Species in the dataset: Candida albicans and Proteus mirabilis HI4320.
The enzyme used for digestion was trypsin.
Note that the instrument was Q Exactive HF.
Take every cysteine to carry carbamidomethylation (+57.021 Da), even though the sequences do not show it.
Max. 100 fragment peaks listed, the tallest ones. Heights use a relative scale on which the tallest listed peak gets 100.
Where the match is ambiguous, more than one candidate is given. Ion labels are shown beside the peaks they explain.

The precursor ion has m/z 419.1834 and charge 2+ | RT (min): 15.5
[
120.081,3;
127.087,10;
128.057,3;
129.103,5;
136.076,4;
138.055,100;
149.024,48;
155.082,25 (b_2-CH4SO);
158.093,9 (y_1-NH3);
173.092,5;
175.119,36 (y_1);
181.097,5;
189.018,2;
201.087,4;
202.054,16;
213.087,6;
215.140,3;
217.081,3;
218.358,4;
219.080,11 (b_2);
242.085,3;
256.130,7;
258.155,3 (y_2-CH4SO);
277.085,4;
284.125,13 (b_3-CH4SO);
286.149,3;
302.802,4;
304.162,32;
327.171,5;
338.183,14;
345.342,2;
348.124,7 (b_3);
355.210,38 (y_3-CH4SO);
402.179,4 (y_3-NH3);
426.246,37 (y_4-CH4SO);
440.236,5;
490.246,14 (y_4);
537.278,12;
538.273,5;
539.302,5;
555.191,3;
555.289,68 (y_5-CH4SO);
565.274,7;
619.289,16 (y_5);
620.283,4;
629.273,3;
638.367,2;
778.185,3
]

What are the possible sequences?
- AM[+15.9949]EAPM[+15.9949]R, probable, 95%

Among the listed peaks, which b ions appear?
b2 and b3.

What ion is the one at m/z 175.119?
m/z 175.119, ion y_1, the last residue (R), charge 1+.

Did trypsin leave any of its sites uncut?
Missed sites: 0.